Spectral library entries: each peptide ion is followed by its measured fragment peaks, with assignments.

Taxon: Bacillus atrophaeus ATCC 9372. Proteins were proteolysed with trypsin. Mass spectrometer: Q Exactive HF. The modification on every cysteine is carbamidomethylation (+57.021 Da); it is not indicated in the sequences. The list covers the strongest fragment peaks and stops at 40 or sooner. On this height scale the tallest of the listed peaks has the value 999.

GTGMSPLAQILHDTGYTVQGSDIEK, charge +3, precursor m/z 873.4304
198.087 ; intensité 421 "b3-H2O",
216.097 ; intensité 150 "b3",
271.139 ; intensité 386,
276.129 ; intensité 253,
285.118 ; intensité 128,
340.160 ; intensité 121,
358.171 ; intensité 248,
389.243 ; intensité 142 "y3",
410.239 ; intensité 186 "int PLAQ",
416.158 ; intensité 172 "b5-H2O",
434.169 ; intensité 144 "b5",
523.322 ; intensité 119 "int PLAQI",
648.319 ; intensité 426 "y6",
685.388 ; intensité 248,
759.350 ; intensité 255 "y7-NH3",
775.353 ; intensité 117 "y14 2+",
776.373 ; intensité 291 "y7",
862.450 ; intensité 191,
875.447 ; intensité 248 "y8",
888.469 ; intensité 143,
899.528 ; intensité 141,
943.958 ; intensité 123 "y17-NH3 2+",
944.496 ; intensité 237,
958.508 ; intensité 220,
976.494 ; intensité 264 "y9",
987.991 ; intensité 255 "y18 2+",
1017.018 ; intensité 319,
1062.588 ; intensité 174,
1084.569 ; intensité 126,
1093.063 ; intensité 999 "y20 2+",
1115.054 ; intensité 118,
1115.575 ; intensité 145,
1128.578 ; intensité 156,
1136.582 ; intensité 549 "y21 2+",
1196.576 ; intensité 158 "y11",
1297.626 ; intensité 224 "y12",
1412.654 ; intensité 262 "y13",
1549.715 ; intensité 341 "y14",
1662.782 ; intensité 213 "y15",
1663.813 ; intensité 158
Match confidence: 0.99

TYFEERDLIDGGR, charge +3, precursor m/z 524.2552
120.081 ; intensité 277 "imm. F",
129.102 ; intensité 175,
136.075 ; intensité 291 "imm. Y",
147.113 ; intensité 85,
158.092 ; intensité 44 "y1-NH3",
175.119 ; intensité 227 "y1",
185.092 ; intensité 86,
185.164 ; intensité 66,
192.102 ; intensité 61,
193.098 ; intensité 63,
201.123 ; intensité 49,
213.086 ; intensité 77,
215.138 ; intensité 49,
237.123 ; intensité 817 "a2",
265.117 ; intensité 91 "b2",
274.187 ; intensité 42,
289.161 ; intensité 348 "y3",
321.156 ; intensité 93,
338.182 ; intensité 569,
404.188 ; intensité 88 "y4",
507.215 ; intensité 54,
509.241 ; intensité 109,
514.247 ; intensité 46,
515.769 ; intensité 170 "y9 2+",
580.290 ; intensité 190 "y10 2+",
630.353 ; intensité 52 "y6",
632.341 ; intensité 59,
645.816 ; intensité 41,
653.822 ; intensité 999 "y11 2+",
735.349 ; intensité 159 "y12 2+",
746.389 ; intensité 43,
790.367 ; intensité 41,
819.413 ; intensité 59,
832.418 ; intensité 63,
833.414 ; intensité 195,
834.407 ; intensité 47,
835.415 ; intensité 59,
931.430 ; intensité 55,
948.441 ; intensité 247,
1018.485 ; intensité 143
Match confidence: 0.99

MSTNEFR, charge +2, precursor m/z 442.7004
70.066 ; intensité 321,
72.081 ; intensité 736,
84.045 ; intensité 95 "imm. E-H2O",
84.081 ; intensité 475,
86.097 ; intensité 999,
104.053 ; intensité 987 "imm. M",
110.071 ; intensité 460,
114.091 ; intensité 166,
129.102 ; intensité 316,
130.086 ; intensité 220,
136.075 ; intensité 181,
141.101 ; intensité 96,
146.063 ; intensité 155,
147.113 ; intensité 145,
158.963 ; intensité 113,
169.097 ; intensité 153,
175.118 ; intensité 844 "y1",
185.165 ; intensité 137,
187.142 ; intensité 189,
191.085 ; intensité 315 "a2",
219.079 ; intensité 130 "b2",
223.155 ; intensité 139,
231.060 ; intensité 133,
241.117 ; intensité 148,
254.939 ; intensité 115,
257.160 ; intensité 200,
268.166 ; intensité 271,
269.122 ; intensité 92,
322.187 ; intensité 262 "y2",
330.916 ; intensité 451,
344.143 ; intensité 103,
348.926 ; intensité 527,
391.154 ; intensité 89,
405.224 ; intensité 146,
424.900 ; intensité 191,
425.249 ; intensité 477,
565.276 ; intensité 174 "y4",
661.676 ; intensité 101,
666.315 ; intensité 327 "y5",
753.354 ; intensité 217 "y6"
Match confidence: 0.99